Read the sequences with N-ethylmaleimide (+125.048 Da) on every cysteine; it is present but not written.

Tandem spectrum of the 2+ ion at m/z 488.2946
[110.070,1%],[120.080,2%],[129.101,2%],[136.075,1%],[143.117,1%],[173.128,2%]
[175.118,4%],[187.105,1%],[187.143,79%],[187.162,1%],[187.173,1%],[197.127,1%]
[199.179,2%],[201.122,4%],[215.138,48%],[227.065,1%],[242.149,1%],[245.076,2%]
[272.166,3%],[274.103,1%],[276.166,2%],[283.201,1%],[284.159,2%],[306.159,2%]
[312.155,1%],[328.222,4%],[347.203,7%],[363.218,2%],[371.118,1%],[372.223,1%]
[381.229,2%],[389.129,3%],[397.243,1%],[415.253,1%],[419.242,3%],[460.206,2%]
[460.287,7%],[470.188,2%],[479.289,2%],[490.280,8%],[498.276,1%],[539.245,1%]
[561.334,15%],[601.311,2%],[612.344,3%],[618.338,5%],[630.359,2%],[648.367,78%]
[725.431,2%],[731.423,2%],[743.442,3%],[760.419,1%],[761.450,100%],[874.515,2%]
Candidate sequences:
1. TLISTLATR, confident, 99%
Modified residues: none; Calculated monoisotopic mass: 974.5760 Da; Share of listed intensity explained: 85%; Backbone bonds with an ion: 7 of 8; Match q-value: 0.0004; Precursor neutral mass: 974.575 Da
Peak identities: 175.118 is y1, 276.166 is y2, 347.203 is y3, 460.287 is y4, 561.334 is y5, 648.367 is y6, 761.450 is y7, 381.229 is y7++, 215.138 is b2, 328.222 is b3, 415.253 is b4, 272.166 is y5-H2O++, 630.359 is y6-H2O, 743.442 is y7-H2O, 372.223 is y7-H2O++, 197.127 is b2-H2O, 397.243 is b4-H2O, 187.143 is a2, 479.289 is parent-H2O++, 173.128 is int IS-CO, 201.122 is int IS
Likely co-fragmented peptide: EDLQALMR, charge 2, m/z 488.25; its peaks: 245.076 is b2, 306.159 is y2, 419.242 is y3, 490.280 is y4, 618.338 is y5, 731.423 is y6

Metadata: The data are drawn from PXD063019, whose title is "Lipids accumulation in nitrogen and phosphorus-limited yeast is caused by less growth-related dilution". The study covers Yarrowia lipolytica and Rhodotorula toruloides. The sample: strain: IFO0880; material: cells; method: label-free data-dependent acquisition, Orbitrap Fusion Lumos. The proteins underwent trypsin digestion. Peptides were fragmented with HCD.